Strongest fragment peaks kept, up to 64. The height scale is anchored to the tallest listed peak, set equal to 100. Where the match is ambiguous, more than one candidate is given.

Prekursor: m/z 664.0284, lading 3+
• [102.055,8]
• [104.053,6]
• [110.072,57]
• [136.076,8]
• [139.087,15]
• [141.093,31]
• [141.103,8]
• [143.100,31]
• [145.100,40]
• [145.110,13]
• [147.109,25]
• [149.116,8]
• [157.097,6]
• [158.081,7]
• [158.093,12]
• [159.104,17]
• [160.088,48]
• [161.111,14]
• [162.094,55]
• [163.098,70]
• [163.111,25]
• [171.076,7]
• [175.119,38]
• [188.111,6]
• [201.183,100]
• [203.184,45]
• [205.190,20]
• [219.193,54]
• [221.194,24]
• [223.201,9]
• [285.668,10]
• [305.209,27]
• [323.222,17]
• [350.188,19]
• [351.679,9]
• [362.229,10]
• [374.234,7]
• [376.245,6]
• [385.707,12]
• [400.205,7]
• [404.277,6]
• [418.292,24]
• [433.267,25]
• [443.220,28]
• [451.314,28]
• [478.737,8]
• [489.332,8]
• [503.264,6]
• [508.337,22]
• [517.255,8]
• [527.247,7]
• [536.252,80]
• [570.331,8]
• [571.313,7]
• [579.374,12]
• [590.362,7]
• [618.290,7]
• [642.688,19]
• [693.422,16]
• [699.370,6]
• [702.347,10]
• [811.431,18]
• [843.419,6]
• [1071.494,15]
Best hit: (+304.21)-QHEADADLINAGK(+304.21)
Conf.: 0.99
Modified residues: an iTRAQ 8-plex tag on the N-terminus and an iTRAQ 8-plex tag on K13
Formula: C71[13C]14H140N24[15N]2O28
Error: -5.4 ppm
Protein's organism: Homo sapiens
Measured neutral mass: 1989.063 Da
Fragment matches: 451.31 = y1 +K(+304.21) | 508.34 = y2 +G | 579.37 = y3 +A | 693.42 = y4 +N | 433.27 = b1 +(+304.21)-Q | 570.33 = b2 +H | 285.67 = b2²⁺ | 699.37 = b3 +E | 350.19 = b3²⁺ | 385.71 = b4²⁺ +A | 443.22 = b5²⁺ +D | 478.74 = b6²⁺ +A | 1071.49 = b7 +D | 536.25 = b7²⁺ | 527.25 = b7-H2O²⁺ | 102.06 = immonium E | 110.07 = immonium H | 305.21 = intact tag

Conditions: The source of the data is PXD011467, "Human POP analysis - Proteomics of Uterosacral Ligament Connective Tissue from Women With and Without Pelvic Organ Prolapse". The sample is from Homo sapiens. Conditions of this sample: material: uterosacral ligament connective tissue. Enzymatic digestion was performed using trypsin. The data come from Q Exactive.